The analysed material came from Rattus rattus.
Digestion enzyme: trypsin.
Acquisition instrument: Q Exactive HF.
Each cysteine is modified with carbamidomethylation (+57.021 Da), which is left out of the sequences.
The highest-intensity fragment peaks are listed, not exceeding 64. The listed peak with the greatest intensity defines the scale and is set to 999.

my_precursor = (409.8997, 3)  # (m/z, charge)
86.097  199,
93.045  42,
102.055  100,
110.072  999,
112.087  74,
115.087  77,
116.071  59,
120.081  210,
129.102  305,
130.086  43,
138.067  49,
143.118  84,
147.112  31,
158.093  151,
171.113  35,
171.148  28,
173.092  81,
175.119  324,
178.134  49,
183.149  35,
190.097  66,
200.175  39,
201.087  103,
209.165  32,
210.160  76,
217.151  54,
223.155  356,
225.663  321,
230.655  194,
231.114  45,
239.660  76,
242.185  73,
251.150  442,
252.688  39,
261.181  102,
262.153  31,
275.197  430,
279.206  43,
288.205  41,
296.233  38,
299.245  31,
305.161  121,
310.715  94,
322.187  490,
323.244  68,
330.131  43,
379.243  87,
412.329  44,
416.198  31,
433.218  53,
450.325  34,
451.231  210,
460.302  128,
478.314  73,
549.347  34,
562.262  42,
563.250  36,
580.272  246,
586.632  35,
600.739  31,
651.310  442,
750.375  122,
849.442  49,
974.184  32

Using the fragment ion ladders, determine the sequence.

The neutral mass is 1226.677 Da for the 3+ precursor at m/z 409.8997.

y series, C-terminal end first, starting from the mass of water plus a proton (19.018):
y1 175.119: +156.101 = R
y2 322.187: +147.068 = F
y3 451.231: +129.044 = E
y4 580.272: +129.041 = E
y5 651.310: +71.038 = A
y6 750.375: +99.065 = V
y7 849.442: +99.067 = V
Final y -> MH+: 378.24 = a gap, not read here

The b-ion series, read from the N-terminus, with a start of 1.007 (one proton):
b2 251.150: +250.143 = tentatively H + L/I, order unknown
b3 379.243: +128.093 = K
b4 478.314: +99.071 = V

Partial sequence: <gap 250.143>KVVAEEFR.

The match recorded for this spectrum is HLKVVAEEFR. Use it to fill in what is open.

250.143 = HL (calculated 250.143)
Whole peptide: calculated 1226.677 Da, measured 1226.677.

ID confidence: confident, 99%
Peak annotations: 110.072 -> imm(H); 322.187 -> y2; 651.310 -> y5; 251.150 -> b2; 223.155 -> a2; 175.119 -> y1; 580.272 -> y4; 120.081 -> imm(F); 451.231 -> y3; 86.097 -> imm(L/I); 230.655 -> b4-H2O++; 158.093 -> y1-NH3; 460.302 -> b4-H2O; 750.375 -> y6; 305.161 -> y2-NH3; 201.087 -> int AE; 102.055 -> imm(E); 379.243 -> b3; 143.118 -> int VA-CO; 173.092 -> int AE-CO; 239.660 -> b4++; 112.087 -> imm(R-NH3); 242.185 -> int LK; 478.314 -> b4; 433.218 -> y3-H2O; 849.442 -> y7; 330.131 -> int AEE; 562.262 -> y4-H2O; 563.250 -> y4-NH3; 171.113 -> int VA